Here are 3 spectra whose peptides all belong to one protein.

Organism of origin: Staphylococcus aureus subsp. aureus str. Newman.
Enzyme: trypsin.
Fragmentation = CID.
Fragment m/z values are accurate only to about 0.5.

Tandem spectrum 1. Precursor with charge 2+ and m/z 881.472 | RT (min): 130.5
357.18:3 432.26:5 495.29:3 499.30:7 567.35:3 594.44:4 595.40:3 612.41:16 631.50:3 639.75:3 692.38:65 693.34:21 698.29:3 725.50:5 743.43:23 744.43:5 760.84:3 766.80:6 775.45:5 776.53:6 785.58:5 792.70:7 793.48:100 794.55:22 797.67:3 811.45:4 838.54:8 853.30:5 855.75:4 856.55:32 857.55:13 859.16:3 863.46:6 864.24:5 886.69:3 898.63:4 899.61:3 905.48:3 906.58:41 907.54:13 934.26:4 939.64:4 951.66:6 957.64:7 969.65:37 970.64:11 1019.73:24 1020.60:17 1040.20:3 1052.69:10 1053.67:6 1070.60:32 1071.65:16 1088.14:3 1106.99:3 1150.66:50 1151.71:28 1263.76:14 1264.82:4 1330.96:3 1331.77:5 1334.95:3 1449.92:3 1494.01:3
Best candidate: ALGADAIMLITPYYNK[Label:13C(6)15N(2)]
Reliability: 99%
Fragment matches: 432.26 y3 | 692.38 y5 | 793.48 y6 | 906.58 y7 | 1019.73 y8 | 1150.66 y9 | 1263.76 y10 | 1449.92 y12 | 499.30 b6 | 612.41 b7 | 743.43 b8 | 856.55 b9 | 969.65 b10 | 1070.60 b11 | 775.45 y6-H2O | 776.53 y6-NH3 | 594.44 b7-H2O | 838.54 b9-H2O | 951.66 b10-H2O | 1052.69 b11-H2O | 693.34 y5 isotope | 744.43 b8 isotope | 794.55 y6 isotope | 857.55 b9 isotope | 907.54 y7 isotope | 970.64 b10 isotope | 1020.60 y8 isotope | 1053.67 b11-H2O isotope | 1071.65 b11 isotope | 1151.71 y9 isotope | 1264.82 y10 isotope

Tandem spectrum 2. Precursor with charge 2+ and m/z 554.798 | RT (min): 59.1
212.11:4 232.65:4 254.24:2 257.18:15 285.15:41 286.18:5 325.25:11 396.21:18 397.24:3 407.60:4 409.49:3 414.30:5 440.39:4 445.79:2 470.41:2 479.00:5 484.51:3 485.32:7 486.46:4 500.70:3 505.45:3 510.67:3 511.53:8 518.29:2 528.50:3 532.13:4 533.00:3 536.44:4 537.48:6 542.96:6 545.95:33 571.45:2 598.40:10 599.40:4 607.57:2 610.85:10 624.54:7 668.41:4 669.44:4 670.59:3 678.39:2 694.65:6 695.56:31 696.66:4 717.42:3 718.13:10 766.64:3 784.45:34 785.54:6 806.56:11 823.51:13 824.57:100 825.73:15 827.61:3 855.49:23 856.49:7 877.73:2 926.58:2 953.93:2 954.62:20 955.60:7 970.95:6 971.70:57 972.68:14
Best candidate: HFEAIADAVK[Label:13C(6)15N(2)]
Reliability: 99%
Fragment matches: 254.24 y2 | 325.25 y3 | 440.39 y4 | 624.54 y6 | 695.56 y7 | 824.57 y8 | 971.70 y9 | 285.15 b2 | 414.30 b3 | 485.32 b4 | 598.40 b5 | 669.44 b6 | 784.45 b7 | 855.49 b8 | 806.56 y8-H2O | 396.21 b3-H2O | 257.18 a2 | 926.58 a9 | 954.62 b9 or y9-NH3 | 545.95 precursor-H2O++ | 397.24 b3-H2O isotope | 599.40 b5 isotope | 696.66 y7 isotope | 785.54 b7 isotope | 825.73 y8 isotope | 856.49 b8 isotope | 972.68 y9 isotope

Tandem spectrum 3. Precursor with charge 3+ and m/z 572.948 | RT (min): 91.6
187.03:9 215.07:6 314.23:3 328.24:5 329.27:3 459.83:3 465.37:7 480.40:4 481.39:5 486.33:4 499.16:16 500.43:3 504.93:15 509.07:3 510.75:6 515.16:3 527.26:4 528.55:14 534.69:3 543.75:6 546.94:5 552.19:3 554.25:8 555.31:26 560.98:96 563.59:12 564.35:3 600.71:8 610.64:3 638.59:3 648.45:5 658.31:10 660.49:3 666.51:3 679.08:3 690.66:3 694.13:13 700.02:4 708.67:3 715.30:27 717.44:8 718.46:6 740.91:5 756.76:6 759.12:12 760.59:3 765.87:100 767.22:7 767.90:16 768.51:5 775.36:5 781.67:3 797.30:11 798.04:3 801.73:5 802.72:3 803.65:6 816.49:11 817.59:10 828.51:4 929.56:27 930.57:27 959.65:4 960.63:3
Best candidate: DATNDFEYLEEVK[Label:13C(6)15N(2)]K[Label:13C(6)15N(2)]
Reliability: 99%
Fragment matches: 648.45 y5 | 658.31 y10++ | 715.30 y11++ | 765.87 y12++ | 187.03 b2 | 499.16 b5-H2O

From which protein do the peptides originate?
4-hydroxy-tetrahydrodipicolinate synthase (dapA, A6QGU6).

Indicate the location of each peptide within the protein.
ALGADAIMLITPYYNK (96-111), HFEAIADAVK (120-129), DATNDFEYLEEVKK (164-177).

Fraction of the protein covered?
Coverage 14% (40/295 residues).